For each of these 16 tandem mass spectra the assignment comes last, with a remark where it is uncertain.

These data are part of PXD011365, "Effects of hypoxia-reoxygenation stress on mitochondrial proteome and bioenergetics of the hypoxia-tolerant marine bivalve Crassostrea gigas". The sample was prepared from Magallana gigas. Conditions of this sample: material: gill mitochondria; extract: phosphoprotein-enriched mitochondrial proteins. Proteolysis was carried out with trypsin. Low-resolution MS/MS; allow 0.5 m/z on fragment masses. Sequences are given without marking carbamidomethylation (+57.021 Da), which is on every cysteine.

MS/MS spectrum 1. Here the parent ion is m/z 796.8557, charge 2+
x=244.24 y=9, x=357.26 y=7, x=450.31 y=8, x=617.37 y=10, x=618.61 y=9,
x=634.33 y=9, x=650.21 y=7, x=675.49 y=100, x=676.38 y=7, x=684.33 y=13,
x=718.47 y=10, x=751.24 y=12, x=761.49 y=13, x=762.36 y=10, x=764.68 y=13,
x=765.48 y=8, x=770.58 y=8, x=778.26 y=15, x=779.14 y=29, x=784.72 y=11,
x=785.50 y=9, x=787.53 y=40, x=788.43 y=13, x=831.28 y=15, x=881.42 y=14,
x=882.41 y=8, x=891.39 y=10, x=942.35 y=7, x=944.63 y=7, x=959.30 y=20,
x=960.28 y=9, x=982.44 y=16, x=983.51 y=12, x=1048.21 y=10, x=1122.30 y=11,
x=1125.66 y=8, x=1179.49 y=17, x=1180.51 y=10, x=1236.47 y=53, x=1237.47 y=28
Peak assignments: {"450.31": "y4", "684.33": "y6", "831.28": "y7", "959.30": "y8", "1122.30": "y9", "1179.49": "y10", "1236.47": "y11", "675.49": "y12++", "244.24": "b2", "357.26": "b3", "634.33": "b6", "762.36": "b7", "942.35": "y8-NH3", "891.39": "b8-H2O", "787.53": "parent-H2O++", "960.28": "y8 13C", "1180.51": "y10 13C", "1237.47": "y11 13C"}
First choice: GWLGGYQM(+15.99)SFDTSK
Estimated confidence: almost certain, 99%
Molecular formula: C71H101N17O23S

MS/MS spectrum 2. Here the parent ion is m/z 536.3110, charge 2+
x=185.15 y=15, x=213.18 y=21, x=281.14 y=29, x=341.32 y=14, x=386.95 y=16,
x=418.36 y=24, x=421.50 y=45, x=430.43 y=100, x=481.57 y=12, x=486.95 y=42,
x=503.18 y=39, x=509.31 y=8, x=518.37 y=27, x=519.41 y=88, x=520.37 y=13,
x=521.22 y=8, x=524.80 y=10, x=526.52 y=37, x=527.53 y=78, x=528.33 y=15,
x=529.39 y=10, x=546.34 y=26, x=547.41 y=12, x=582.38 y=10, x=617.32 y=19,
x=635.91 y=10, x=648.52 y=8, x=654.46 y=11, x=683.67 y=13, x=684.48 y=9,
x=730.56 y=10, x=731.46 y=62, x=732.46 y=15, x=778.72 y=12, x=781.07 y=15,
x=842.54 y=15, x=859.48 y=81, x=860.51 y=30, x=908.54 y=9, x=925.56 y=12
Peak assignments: {"418.36": "y4", "546.34": "y5", "617.32": "y6", "731.46": "y7", "859.48": "y8", "430.43": "y8++", "486.95": "y9++", "213.18": "b2", "341.32": "b3", "526.52": "b5", "654.46": "b6", "925.56": "b9", "509.31": "b5-NH3", "908.54": "b9-NH3", "185.15": "a2", "527.53": "parent-H2O++", "547.41": "y5 13C", "732.46": "y7 13C", "860.51": "y8 13C"}
First choice: VLQNAQSALK
Estimated confidence: almost certain, 99%
Molecular formula: C46H82N14O15

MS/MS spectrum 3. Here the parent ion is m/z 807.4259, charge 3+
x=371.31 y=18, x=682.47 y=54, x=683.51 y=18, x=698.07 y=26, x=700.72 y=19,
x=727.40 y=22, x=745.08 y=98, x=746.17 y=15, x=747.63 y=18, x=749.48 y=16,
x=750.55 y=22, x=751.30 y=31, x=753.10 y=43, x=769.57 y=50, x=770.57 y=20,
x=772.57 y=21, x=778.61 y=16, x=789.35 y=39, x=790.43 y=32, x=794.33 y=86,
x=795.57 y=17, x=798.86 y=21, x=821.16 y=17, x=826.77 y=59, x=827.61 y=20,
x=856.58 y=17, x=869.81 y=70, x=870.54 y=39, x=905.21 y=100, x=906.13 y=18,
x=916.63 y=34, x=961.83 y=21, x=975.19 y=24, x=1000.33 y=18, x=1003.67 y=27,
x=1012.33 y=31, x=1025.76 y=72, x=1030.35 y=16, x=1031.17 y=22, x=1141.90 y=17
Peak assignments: {"371.31": "y3", "682.47": "y6", "769.57": "y7", "916.63": "y8", "1003.67": "y18++", "727.40": "b7", "856.58": "b8", "753.10": "b14++", "826.77": "b15++", "869.81": "b16++", "975.19": "b18++", "1025.76": "b19++", "683.51": "y6 13C", "770.57": "y7 13C"}
First choice: GLPFQALESDIADFFSPLTPVR
Estimated confidence: highly likely, 90%
Molecular formula: C113H170N26O33

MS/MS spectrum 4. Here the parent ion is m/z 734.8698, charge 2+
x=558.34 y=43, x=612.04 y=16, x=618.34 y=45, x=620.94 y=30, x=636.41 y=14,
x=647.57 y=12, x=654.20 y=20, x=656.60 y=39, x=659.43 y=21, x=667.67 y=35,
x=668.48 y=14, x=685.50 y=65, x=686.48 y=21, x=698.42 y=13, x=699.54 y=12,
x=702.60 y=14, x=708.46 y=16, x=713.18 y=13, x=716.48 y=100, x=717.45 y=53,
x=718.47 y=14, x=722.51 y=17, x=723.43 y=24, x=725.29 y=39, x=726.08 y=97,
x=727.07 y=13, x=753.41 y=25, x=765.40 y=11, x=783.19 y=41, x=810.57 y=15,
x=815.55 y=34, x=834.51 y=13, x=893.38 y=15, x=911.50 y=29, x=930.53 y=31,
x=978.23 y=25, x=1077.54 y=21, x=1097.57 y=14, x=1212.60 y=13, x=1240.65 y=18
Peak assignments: {"558.34": "y5", "659.43": "y6", "716.48": "y7", "815.55": "y8", "930.53": "y9", "1077.54": "y10", "1240.65": "y11", "620.94": "y11++", "685.50": "y12++", "654.20": "b5", "753.41": "b6", "911.50": "b8", "698.42": "y7-H2O", "612.04": "y11-H2O++", "636.41": "b5-H2O", "893.38": "b8-H2O", "726.08": "parent-H2O++", "717.45": "y7 13C"}
First choice: VEYFDVGTPLSNK
Estimated confidence: almost certain, 99%
Molecular formula: C67H101N15O22

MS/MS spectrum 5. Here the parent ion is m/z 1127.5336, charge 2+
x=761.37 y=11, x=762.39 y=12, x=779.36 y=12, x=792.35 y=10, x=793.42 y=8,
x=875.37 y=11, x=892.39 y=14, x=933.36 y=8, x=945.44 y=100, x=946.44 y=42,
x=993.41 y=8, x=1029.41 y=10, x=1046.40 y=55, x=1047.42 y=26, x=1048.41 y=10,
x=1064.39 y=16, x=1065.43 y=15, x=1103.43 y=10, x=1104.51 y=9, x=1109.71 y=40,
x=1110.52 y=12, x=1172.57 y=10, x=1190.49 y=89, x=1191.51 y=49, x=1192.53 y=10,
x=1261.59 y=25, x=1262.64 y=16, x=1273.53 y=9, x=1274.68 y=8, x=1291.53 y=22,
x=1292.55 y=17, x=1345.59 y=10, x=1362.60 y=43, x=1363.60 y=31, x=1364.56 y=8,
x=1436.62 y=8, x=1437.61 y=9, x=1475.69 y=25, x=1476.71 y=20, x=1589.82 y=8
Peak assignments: {"761.37": "y9", "945.44": "y11", "1046.40": "y12", "1190.49": "y14", "1261.59": "y15", "1362.60": "y16", "779.36": "b6", "892.39": "b7", "993.41": "b8", "1064.39": "b9", "1029.41": "y12-NH3", "1172.57": "y14-H2O", "1345.59": "y16-NH3", "762.39": "b6-NH3", "875.37": "b7-NH3", "1103.43": "b10-H2O", "1291.53": "b12-H2O", "1475.69": "y17 or b14-H2O", "946.44": "y11 13C", "1191.51": "y14 13C", "1262.64": "y15 13C", "1363.60": "y16 13C"}
First choice: NSYDWIITAGSTPSSGTGPSGAK
Estimated confidence: highly likely, 90%
Molecular formula: C97H148N26O36

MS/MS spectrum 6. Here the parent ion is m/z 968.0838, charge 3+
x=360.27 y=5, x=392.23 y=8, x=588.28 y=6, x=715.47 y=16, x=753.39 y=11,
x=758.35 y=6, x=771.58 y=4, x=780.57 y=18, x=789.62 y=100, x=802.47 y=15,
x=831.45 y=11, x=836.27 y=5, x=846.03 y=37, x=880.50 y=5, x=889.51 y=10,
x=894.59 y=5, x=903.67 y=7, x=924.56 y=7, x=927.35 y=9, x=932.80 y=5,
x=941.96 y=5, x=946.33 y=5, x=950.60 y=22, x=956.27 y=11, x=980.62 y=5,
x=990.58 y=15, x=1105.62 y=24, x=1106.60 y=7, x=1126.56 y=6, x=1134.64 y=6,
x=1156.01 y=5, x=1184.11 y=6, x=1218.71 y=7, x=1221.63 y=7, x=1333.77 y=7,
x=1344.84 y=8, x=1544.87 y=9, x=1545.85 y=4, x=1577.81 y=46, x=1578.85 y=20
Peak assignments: {"753.39": "y7", "1126.56": "y10", "758.35": "y14++", "927.35": "b8", "360.27": "y3-NH3"}
First choice: DQNAAYTYSELMSTSNPLYGMSTDDK
Estimated confidence: about even, 60%
Lower-ranked matches: none of these - about even, 40%

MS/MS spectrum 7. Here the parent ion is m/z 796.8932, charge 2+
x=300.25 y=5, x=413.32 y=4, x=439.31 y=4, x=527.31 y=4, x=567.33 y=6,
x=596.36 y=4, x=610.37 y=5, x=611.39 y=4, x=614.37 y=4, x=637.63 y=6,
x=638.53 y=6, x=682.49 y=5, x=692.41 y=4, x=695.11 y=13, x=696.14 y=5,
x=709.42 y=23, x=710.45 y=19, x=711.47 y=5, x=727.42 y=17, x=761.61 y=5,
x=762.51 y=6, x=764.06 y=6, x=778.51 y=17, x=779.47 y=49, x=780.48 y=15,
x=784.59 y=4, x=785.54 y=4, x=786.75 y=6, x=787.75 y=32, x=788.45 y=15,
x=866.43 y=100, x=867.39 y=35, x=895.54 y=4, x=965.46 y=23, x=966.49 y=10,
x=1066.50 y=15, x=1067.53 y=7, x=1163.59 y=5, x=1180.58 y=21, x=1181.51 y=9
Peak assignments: {"439.31": "y3", "567.33": "y4", "682.49": "y5", "779.47": "y6", "866.43": "y7", "965.46": "y8", "1066.50": "y9", "1180.58": "y10", "300.25": "b3", "413.32": "b4", "527.31": "b5", "727.42": "b7", "762.51": "y6-NH3", "1163.59": "y10-NH3", "610.37": "b6-H2O", "709.42": "b7-H2O", "787.75": "parent-H2O++", "780.48": "y6 13C", "867.39": "y7 13C", "966.49": "y8 13C", "1067.53": "y9 13C", "1181.51": "y10 13C"}
First choice: IGEINTVSPDQYEK
Estimated confidence: almost certain, 99%
Molecular formula: C69H109N17O26

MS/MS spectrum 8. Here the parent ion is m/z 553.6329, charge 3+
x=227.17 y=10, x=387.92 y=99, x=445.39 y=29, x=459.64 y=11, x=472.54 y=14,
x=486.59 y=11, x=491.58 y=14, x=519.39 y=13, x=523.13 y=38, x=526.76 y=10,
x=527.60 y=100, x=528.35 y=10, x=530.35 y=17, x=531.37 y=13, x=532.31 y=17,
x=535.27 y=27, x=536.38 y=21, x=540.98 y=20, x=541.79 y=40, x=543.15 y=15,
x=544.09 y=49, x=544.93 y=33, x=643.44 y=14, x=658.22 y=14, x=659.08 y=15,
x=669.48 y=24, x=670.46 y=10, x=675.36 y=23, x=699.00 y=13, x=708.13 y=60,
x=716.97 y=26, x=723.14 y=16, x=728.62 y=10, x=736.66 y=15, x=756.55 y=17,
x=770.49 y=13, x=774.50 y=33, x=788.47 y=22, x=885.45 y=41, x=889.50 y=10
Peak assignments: {"519.39": "y5", "774.50": "y8", "387.92": "y8++", "889.50": "y9", "445.39": "y9++", "716.97": "y14++", "227.17": "b2", "669.48": "b6", "770.49": "b7", "885.45": "b8", "535.27": "b10++", "528.35": "a5", "670.46": "b6 13C"}
First choice: ILEAELTDPSASAITK
Estimated confidence: highly likely, 90%
Molecular formula: C72H123N17O27

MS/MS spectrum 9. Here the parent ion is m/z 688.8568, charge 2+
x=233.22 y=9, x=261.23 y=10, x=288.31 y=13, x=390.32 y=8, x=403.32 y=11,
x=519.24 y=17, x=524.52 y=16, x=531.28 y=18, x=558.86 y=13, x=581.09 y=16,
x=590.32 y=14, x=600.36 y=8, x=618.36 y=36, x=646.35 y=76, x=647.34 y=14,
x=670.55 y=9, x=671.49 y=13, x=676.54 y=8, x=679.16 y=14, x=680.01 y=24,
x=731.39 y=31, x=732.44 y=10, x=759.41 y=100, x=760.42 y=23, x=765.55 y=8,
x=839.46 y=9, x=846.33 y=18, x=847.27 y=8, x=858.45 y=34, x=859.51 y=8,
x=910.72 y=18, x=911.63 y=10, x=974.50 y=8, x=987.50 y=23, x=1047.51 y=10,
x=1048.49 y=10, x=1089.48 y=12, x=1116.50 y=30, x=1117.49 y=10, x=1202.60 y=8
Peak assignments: {"288.31": "y2", "403.32": "y3", "531.28": "y4", "646.35": "y5", "759.41": "y6", "858.45": "y7", "987.50": "y8", "1116.50": "y9", "558.86": "y9++", "261.23": "b2", "390.32": "b3", "519.24": "b4", "618.36": "b5", "731.39": "b6", "846.33": "b7", "974.50": "b8", "1089.48": "b9", "1202.60": "b10", "600.36": "b5-H2O", "233.22": "a2", "590.32": "a5", "680.01": "parent-H2O++", "647.34": "y5 13C", "732.44": "b6 13C", "760.42": "y6 13C", "847.27": "b7 13C", "859.51": "y7 13C", "1117.49": "y9 13C"}
First choice: FLEEVLDQDLR
Estimated confidence: almost certain, 99%
Molecular formula: C61H97N15O21

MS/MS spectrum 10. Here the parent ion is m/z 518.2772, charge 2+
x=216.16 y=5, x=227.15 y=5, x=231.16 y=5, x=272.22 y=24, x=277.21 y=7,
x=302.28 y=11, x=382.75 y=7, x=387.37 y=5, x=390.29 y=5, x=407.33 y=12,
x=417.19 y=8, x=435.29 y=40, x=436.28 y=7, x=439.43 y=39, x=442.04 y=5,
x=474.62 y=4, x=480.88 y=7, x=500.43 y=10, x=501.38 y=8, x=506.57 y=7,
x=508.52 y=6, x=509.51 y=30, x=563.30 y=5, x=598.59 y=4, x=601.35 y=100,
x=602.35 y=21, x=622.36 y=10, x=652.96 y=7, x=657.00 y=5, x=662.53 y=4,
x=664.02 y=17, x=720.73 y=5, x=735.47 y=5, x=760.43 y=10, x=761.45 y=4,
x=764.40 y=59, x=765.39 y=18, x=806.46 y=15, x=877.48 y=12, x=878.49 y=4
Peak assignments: {"601.35": "y5", "764.40": "y6", "382.75": "y6++", "877.48": "y7", "439.43": "y7++", "272.22": "b3", "435.29": "b4", "417.19": "b4-H2O", "407.33": "a4", "509.51": "parent-H2O++", "436.28": "b4 13C", "602.35": "y5 13C", "765.39": "y6 13C", "878.49": "y7 13C"}
First choice: SAIYPTIDR
Estimated confidence: almost certain, 99%
Molecular formula: C46H74N12O15

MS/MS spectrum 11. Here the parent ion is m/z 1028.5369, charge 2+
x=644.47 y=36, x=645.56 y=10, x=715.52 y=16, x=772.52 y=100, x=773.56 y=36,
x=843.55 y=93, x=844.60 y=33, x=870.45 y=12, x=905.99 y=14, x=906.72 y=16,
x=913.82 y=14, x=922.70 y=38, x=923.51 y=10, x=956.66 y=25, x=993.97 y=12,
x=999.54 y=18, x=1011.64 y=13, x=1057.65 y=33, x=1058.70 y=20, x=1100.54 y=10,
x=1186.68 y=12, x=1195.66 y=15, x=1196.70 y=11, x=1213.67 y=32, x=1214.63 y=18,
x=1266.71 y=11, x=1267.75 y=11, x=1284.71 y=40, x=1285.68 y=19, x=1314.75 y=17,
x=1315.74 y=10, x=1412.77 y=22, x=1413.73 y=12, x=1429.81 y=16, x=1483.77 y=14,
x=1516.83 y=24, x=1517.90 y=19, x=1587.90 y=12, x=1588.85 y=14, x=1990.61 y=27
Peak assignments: {"644.47": "y6", "715.52": "y7", "772.52": "y8", "843.55": "y9", "956.66": "y10", "1057.65": "y11", "1186.68": "y12", "1314.75": "y13", "1429.81": "y14", "1516.83": "y15", "1587.90": "y16", "922.70": "y19++", "870.45": "b9", "999.54": "b10", "1100.54": "b11", "1213.67": "b12", "1284.71": "b13", "1412.77": "b15", "1483.77": "b16", "1195.66": "b12-H2O", "1266.71": "b13-H2O", "1267.75": "b13-NH3", "645.56": "y6 13C", "773.56": "y8 13C", "844.60": "y9 13C", "1058.70": "y11 13C", "1196.70": "b12-H2O 13C", "1214.63": "b12 13C", "1285.68": "b13 13C", "1315.74": "y13 13C", "1413.73": "b15 13C", "1517.90": "y15 13C", "1588.85": "y16 13C"}
First choice: LVQGAASDQETLAGAAQQAVK
Estimated confidence: almost certain, 99%
Molecular formula: C86H146N26O32

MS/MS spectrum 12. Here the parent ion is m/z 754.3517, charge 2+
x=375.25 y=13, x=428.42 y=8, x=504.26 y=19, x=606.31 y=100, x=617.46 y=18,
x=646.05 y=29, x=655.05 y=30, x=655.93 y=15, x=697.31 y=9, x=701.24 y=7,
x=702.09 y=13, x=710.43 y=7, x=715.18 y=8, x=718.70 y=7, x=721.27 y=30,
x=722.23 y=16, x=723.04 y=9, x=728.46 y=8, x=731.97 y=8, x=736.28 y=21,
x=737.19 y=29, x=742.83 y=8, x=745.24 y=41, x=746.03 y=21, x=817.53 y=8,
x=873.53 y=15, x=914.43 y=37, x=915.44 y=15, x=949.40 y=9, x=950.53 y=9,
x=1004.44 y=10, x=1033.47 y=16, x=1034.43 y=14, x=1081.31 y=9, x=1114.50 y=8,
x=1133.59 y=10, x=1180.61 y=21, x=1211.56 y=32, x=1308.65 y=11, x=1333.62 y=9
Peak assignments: {"375.25": "y3", "504.26": "y4", "617.46": "y5", "873.53": "y7", "1033.47": "y8", "1180.61": "y9", "1308.65": "y10", "655.05": "y10++", "718.70": "y11++", "1004.44": "b8", "1133.59": "b9", "1333.62": "b11", "728.46": "y6-NH3", "428.42": "y7-H2O++", "646.05": "y10-H2O++"}
First choice: AQQFCQQLEAER
Estimated confidence: almost certain, 99%
Molecular formula: C62H98N20O22S

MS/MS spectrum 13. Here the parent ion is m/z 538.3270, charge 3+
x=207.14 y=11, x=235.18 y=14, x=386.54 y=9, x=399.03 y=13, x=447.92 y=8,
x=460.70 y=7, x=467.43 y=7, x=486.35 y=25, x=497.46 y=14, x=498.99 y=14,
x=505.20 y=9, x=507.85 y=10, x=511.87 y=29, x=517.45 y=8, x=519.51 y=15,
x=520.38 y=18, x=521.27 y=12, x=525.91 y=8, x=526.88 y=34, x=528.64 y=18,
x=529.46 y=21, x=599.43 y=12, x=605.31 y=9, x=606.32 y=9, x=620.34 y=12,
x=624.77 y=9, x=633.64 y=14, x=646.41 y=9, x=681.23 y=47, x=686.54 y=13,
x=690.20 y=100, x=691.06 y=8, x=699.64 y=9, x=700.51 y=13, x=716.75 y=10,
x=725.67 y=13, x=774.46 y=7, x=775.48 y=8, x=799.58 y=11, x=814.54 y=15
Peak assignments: {"486.35": "y4", "599.43": "y5", "700.51": "y6", "814.54": "y7", "633.64": "y11++", "690.20": "y12++", "460.70": "y12+++", "725.67": "y13++", "235.18": "b2", "686.54": "b6", "799.58": "b7", "507.85": "b9++", "681.23": "y12-H2O++", "498.99": "b9-H2O++", "207.14": "a2"}
First choice: YALKPIINTLPLEK
Estimated confidence: almost certain, 99%
Molecular formula: C77H129N17O20

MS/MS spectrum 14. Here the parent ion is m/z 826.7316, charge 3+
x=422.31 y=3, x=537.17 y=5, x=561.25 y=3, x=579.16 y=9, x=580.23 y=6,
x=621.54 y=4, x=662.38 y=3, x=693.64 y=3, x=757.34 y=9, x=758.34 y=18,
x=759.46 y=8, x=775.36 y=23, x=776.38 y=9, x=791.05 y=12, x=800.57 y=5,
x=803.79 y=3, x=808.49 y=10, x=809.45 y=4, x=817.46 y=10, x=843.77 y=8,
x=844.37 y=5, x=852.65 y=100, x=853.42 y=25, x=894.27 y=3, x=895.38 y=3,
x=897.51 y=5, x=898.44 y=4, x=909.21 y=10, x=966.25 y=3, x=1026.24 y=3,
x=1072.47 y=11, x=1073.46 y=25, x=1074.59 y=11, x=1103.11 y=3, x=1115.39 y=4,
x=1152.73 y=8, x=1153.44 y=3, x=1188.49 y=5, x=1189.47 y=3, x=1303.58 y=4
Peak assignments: {"1073.46": "y9", "621.54": "y11++", "803.79": "y14++", "852.65": "y15++", "909.21": "y16++", "966.25": "y17++", "662.38": "b6", "775.36": "b7", "1103.11": "b20++", "1152.73": "b21++", "757.34": "b7-H2O", "758.34": "b7-NH3", "759.46": "b7-NH3 13C", "776.38": "b7 13C", "1074.59": "y9 13C"}
First choice: AM(+15.99)DTLNIPYSDPANEENSLLVR
Estimated confidence: highly likely, 90%
Molecular formula: C105H168N28O39S | From protein: Guanine nucleotide-binding protein subunit alpha (CGI_10011708, K1QAV0)

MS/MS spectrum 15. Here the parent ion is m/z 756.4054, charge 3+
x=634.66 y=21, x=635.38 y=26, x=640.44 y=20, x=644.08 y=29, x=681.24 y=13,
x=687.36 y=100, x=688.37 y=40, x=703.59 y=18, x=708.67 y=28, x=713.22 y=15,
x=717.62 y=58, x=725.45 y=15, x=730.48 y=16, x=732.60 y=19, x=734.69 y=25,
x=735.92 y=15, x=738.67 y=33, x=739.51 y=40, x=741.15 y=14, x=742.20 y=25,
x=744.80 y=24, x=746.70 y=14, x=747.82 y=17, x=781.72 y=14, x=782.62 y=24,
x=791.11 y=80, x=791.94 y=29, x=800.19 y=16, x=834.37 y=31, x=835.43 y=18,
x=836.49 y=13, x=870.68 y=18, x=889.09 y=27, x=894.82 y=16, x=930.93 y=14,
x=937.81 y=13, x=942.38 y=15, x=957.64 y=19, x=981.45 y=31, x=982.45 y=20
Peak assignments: {"687.36": "y6", "834.37": "y7", "981.45": "y8", "644.08": "b13++", "717.62": "b14++", "791.11": "b15++", "688.37": "y6 13C", "835.43": "y7 13C", "982.45": "y8 13C"}
First choice: AGILGEHPTLPSLFFPNMVAR
Estimated confidence: about even, 60%
Lower-ranked matches: none of these - about even, 40%

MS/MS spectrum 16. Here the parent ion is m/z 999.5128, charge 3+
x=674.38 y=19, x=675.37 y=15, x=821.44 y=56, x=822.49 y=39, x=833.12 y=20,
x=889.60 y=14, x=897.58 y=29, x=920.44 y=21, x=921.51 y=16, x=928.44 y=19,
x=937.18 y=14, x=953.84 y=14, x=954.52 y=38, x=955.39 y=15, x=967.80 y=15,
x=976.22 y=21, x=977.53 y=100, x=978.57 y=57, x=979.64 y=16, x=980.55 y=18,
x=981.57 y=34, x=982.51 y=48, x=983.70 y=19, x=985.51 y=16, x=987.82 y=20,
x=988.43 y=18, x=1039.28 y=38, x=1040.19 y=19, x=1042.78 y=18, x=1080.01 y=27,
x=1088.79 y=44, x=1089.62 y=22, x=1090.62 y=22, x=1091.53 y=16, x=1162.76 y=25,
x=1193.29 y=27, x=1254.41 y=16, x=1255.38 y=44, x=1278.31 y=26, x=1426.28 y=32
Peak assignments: {"674.38": "y6", "821.44": "y7", "920.44": "y8", "977.53": "y9", "1090.62": "y10", "897.58": "b16++", "1039.28": "b19++", "1088.79": "b20++", "953.84": "y17++ or b17++", "921.51": "y8 13C", "978.57": "y9 13C"}
First choice: YSNSPPNFIANFIVNDLLGVFNANDIK
Estimated confidence: highly likely, 90%
Molecular formula: C138H206N34O41